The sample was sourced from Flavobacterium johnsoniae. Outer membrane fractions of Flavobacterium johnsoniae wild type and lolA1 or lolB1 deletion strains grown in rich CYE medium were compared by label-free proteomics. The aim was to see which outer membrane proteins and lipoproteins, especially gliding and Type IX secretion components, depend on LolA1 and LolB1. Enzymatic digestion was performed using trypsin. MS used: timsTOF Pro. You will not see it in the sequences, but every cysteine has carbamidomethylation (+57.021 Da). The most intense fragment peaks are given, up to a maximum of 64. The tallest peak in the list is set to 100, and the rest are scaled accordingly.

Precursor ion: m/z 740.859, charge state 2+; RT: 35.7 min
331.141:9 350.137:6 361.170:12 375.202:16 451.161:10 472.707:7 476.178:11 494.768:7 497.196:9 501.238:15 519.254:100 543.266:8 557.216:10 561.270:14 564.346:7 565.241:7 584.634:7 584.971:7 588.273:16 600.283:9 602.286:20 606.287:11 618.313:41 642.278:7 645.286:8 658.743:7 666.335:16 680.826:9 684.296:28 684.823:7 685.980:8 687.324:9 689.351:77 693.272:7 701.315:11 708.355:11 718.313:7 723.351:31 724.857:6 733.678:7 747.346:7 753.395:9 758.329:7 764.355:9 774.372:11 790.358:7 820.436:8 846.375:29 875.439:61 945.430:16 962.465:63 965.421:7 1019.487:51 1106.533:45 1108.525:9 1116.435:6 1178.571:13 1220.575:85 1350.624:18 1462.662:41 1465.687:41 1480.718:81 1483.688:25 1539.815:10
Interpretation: LFNSGSWAVGTEGR (prob. 99%)
Mods: none
Formula: C65H97N19O21
Theoretical neutral mass: 1479.7106 Da
Share of listed intensity explained: 59%
Backbone bonds with an ion: 8 of 13
Residues the ladder does not order: L1-F2, S4-G5, T11-R14
Identified fragments: GSW internal (331.141) | b3 (375.202) | b5-H2O (501.238) | b5 (519.254) | b6-H2O (588.273) | b6 (606.287) | y6 (618.313) | y7 (689.351) | b7-H2O (774.372) | b8-NH3 (846.375) | y8 (875.439) | b9-NH3 (945.430) | b9 (962.465) | b10 (1019.487) | y11 (1106.533) | y12 (1220.575) | y13-NH3 (1350.624) | parent (1480.718)